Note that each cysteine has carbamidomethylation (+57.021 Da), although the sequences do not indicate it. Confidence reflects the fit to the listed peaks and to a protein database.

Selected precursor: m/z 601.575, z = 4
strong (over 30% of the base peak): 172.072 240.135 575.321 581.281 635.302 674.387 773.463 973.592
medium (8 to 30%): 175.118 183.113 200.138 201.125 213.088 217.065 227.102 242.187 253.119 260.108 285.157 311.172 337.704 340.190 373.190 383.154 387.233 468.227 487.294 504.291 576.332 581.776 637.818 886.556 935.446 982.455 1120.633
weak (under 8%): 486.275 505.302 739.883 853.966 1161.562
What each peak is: {"y1": 175.12, "y4": 504.29, "y5": 575.32, "y6": 674.39, "y6²⁺": 337.70, "y7": 773.46, "y7²⁺": 387.23, "y8": 886.56, "y9": 973.59, "y9²⁺": 487.29, "y10": 1120.63, "y13²⁺": 739.88, "b2": 172.07, "b3": 285.16, "y4-H2O": 486.28, "b4-NH3": 383.15, "int. SI-H2O": 183.11, "int. AK": 200.14, "int. SI": 201.13, "int. KL": 242.19}
Rank 1: GNLDVAKLNGDWFSIVVASNKR
Estimated probability: 0.99
Calculated monoisotopic mass: 2402.2706 Da | Precursor neutral mass: 2402.271 Da

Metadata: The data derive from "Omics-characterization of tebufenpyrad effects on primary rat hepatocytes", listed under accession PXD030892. The sample derives from Rattus norvegicus. Cells lysed in IP lysis buffer; media proteins acetone-precipitated; urea denaturation, TCEP reduction, iodoacetamide alkylation, trypsin digestion, C18 tip desalting; LC-MS/MS on Q Exactive. The sample: treatment: vehicle (DMSO); dose: 0 µM (1% DMSO); time: 24 h. Proteins were cut into peptides with trypsin. Which instrument? Q Exactive.